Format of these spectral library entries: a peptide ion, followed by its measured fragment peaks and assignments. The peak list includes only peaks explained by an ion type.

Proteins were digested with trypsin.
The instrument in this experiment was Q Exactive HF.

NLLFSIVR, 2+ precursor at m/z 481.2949
120.080 119 immonium F
175.118 250 y1
200.138 999 a2
228.133 272 b2
257.159 78 y2-NH3
274.187 58 y2
341.217 198 b3
348.191 75 internal LFS
387.271 51 y3
474.302 309 y4
604.348 39 y5-NH3
621.370 783 y5
734.454 848 y6
Confidence: confident, 99%

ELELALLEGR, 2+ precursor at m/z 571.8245
102.055 309 a1
157.133 63 internal LA-CO
158.092 71 y1-NH3
175.118 179 y1
185.128 108 internal LA
199.179 76 internal LL-CO
215.114 51 y2-NH3
215.138 862 a2
225.123 306 b2-H2O
227.173 55 internal LL
232.140 369 y2
243.133 400 b2
314.170 71 internal ELA
354.165 314 b3-H2O
361.181 268 y3
372.175 177 b3
467.250 164 b4-H2O
474.266 479 y4
538.285 101 b5-H2O
587.350 774 y5
658.387 999 y6
771.470 519 y7
882.496 63 y8-H2O
900.513 477 y8
Confidence: confident, 99%

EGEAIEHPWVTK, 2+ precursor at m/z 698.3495
102.055 259 a1
110.071 295 immonium H
129.102 461 y1-H2O
130.086 226 y1-NH3
147.112 371 y1
169.060 244 b2-H2O
187.070 258 b2
201.087 202 internal EA
230.149 153 y2-H2O
248.160 478 y2
258.109 129 internal GEA
284.138 217 internal PW
298.102 428 b3-H2O
316.113 316 b3
347.228 167 y3
369.140 405 b4-H2O
383.208 193 internal PWV
387.151 179 b4
533.306 184 y4
540.795 143 y9++
630.359 999 y5
689.342 192 precursor-H2O++
748.328 123 b7-H2O
766.334 192 b7
878.446 117 y7-H2O
896.460 393 y7
1009.544 262 y8
1080.587 154 y9
Confidence: confident, 99%

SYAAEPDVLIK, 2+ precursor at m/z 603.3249
129.102 106 y1-H2O
130.086 51 y1-NH3
136.075 203 immonium Y
147.112 92 y1
223.107 999 a2
251.102 344 b2
260.196 46 y2
312.154 162 internal PDV
322.139 146 b3
373.281 75 y3
425.238 114 internal PDVL
472.350 62 y4
684.428 291 y6
884.509 94 y8
955.543 184 y9
Confidence: confident, 99%

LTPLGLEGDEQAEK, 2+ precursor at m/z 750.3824
129.102 252 y1-H2O
130.085 112 y1-NH3
147.112 173 y1
183.148 827 internal PL-CO
187.143 228 a2
211.143 378 internal PL
215.138 126 b2
268.165 332 internal PLG
294.182 114 b3-H2O
347.191 101 y3
381.248 121 internal PLGL
510.290 101 internal PLGLE
604.294 187 y5
643.315 745 y12++
776.338 364 y7
905.382 477 y8
1018.464 170 y9
1075.487 999 y10
1188.574 261 y11
1285.628 247 y12
Confidence: confident, 99%